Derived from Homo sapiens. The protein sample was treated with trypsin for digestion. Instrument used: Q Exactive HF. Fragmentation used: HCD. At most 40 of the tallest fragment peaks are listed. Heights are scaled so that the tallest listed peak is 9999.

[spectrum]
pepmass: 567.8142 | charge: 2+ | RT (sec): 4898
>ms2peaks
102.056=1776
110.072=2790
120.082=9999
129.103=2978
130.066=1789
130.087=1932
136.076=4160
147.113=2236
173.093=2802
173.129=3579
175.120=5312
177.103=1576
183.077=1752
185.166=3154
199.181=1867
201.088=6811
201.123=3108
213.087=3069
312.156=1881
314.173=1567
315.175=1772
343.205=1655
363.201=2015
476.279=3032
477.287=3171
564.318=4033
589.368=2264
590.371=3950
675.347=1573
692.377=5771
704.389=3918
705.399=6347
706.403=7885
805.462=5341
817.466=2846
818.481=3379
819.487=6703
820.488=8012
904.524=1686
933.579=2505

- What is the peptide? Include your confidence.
  ETVIQFLER, probability 0.99

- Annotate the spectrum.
  a1 = 102.056, F immonium = 120.082, y1 = 175.120, b2-H2O = 213.087, b3-H2O = 312.156, y4 = 564.318, y5-NH3 = 675.347, y5 = 692.377, y6 = 805.462, y7 = 904.524

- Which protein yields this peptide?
  Nucleolar pre-ribosomal-associated protein 1 (URB1, O60287), residues 694 to 702.

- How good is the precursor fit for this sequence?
  Calculation gives m/z 567.8113, hence an error of +5.1 ppm.

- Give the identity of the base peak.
  m/z 120.082 corresponds to F immonium, i.e. the immonium ion of phenylalanine.

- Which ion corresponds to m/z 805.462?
  Identity of m/z 805.462: y6 - the last 6 residues (IQFLER), charge 1+.